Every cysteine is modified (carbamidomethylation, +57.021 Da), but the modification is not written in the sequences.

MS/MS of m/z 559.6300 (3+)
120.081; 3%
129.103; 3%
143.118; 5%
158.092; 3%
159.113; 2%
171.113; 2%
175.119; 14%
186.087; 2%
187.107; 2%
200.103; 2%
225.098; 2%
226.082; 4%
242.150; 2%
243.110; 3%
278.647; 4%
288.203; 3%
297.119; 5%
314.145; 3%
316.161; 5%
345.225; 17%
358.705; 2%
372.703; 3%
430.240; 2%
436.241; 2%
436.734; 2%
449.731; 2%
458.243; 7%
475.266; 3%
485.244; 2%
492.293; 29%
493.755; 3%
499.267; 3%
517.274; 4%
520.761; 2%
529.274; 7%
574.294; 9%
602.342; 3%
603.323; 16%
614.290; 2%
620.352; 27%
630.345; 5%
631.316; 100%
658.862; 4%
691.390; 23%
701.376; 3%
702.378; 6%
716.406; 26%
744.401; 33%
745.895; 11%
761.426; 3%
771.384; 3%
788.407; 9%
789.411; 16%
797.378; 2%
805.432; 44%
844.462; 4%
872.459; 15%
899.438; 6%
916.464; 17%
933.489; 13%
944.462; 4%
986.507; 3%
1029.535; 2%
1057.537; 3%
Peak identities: 120.081 -> imm F; 143.118 -> GL-CO internal; 158.092 -> y1-NH3; 159.113 -> VS-CO internal; 171.113 -> GL internal; 175.119 -> y1; 186.087 -> NA internal; 187.107 -> VS internal; 200.103 -> AQ internal; 242.150 -> LQ internal; 243.110 -> QN internal; 278.647 -> b6-H2O²⁺; 288.203 -> y2; 314.145 -> QNA internal; 316.161 -> b7²⁺; 345.225 -> y3; 372.703 -> b8²⁺; 430.240 -> b4; 436.734 -> b9²⁺; 475.266 -> y4-NH3; 485.244 -> b10-NH3²⁺; 492.293 -> y4; 493.755 -> b10²⁺; 499.267 -> b5-H2O; 517.274 -> b5; 520.761 -> b11-NH3²⁺; 529.274 -> b11²⁺; 574.294 -> b6; 603.323 -> y5-NH3; 614.290 -> b7-NH3; 620.352 -> y5; 631.316 -> b7; 691.390 -> y6; 716.406 -> a8; 744.401 -> b8; 788.407 -> y7-NH3; 805.432 -> y7; 844.462 -> a9; 872.459 -> b9; 916.464 -> y8-NH3; 933.489 -> y8; 986.507 -> b10; 1057.537 -> b11
Interpretation: RVSSSGGLQNAQFGIR (confidence 90%)
Modified residues: none; Monoisotopic mass: 1675.8754 Da; Mass error: -4.3 ppm; Explained intensity: 84%; Backbone bonds with an ion: 12 of 15; Protein match: N-acetylglucosamine-1-phosphodiester alpha-N-acetylglucosaminidase (NAGPA, Q9UK23); Location: 158-173; Taxon: Homo sapiens; Precursor neutral mass: 1675.868 Da; Order taken from the database: R1-S4

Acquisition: The sample comes from Homo sapiens. The proteins had been digested by trypsin. Tandem mass spectra were obtained by HCD.